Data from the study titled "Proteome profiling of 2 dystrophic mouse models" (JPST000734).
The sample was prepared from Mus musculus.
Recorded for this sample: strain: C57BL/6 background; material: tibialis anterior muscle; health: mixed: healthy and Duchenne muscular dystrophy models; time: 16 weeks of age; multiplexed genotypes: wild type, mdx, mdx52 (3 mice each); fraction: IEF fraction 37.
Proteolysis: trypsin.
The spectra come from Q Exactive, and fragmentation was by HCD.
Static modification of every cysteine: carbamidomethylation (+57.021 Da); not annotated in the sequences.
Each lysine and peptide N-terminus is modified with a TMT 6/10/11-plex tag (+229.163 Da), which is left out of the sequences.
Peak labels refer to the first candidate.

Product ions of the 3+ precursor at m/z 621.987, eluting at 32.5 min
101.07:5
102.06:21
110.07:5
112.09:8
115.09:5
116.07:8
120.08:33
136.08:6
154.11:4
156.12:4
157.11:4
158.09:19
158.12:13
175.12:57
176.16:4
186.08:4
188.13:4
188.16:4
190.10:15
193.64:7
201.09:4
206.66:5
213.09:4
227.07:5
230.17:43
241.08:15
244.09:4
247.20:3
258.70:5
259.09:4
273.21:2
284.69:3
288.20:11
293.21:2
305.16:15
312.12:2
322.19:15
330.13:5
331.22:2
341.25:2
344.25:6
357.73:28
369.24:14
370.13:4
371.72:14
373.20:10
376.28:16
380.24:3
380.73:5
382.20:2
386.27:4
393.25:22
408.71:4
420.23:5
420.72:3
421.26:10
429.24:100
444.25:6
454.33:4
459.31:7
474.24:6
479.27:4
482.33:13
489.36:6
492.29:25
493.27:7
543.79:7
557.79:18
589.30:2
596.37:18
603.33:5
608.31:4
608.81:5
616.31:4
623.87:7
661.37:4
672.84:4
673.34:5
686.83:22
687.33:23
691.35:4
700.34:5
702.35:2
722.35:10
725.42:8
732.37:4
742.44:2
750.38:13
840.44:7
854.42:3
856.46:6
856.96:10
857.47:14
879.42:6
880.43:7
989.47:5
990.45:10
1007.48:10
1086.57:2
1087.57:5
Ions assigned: 101.07 imm Q | 102.06 imm E | 112.09 imm R-NH3 | 120.08 imm F | 157.11 y1-H2O | 158.09 y1-NH3 | 175.12 y1 | 193.64 b1 2+ | 201.09 internal-EA | 230.17 whole tag | 241.08 internal-EE-H2O | 244.09 internal-NE | 259.09 internal-EE | 305.16 y2-NH3 | 312.12 internal-EEA-H2O | 322.19 y2 | 330.13 internal-EEA | 371.72 b4 2+ | 386.27 b1 | 420.23 b5-H2O 2+ | 420.72 b5-NH3 2+ | 421.26 y3 | 429.24 b5 2+ | 482.33 b2-NH3 | 492.29 y4 | 493.27 b6 2+ | 557.79 b7 2+ | 596.37 b3-NH3 | 603.33 y5-H2O | 616.31 prec-NH3 3+ | 686.83 b9 2+ | 687.33 b9 2+ isotope | 722.35 b10 2+ | 725.42 b4-NH3 | 732.37 y6-H2O | 742.44 b4 | 750.38 y6 | 840.44 b5-NH3 | 857.47 b5 | 879.42 y7 | 989.47 y8-H2O | 990.45 y8-NH3 | 1007.48 y8
Possible identities:
- RINEDQEEEAVFR (99%)
Modified residues: only the fixed ones | Molecular formula: C76[13C]4H127N22[15N]O28 | Calculated mass: 1862.9325 Da | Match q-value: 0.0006 | Protein: Cytosolic endo-beta-N-acetylglucosaminidase (Engase, Q8BX80) | Taxon: Mus musculus | Neutral mass: 1862.939 Da | Residues whose order the peaks leave open: I2-E4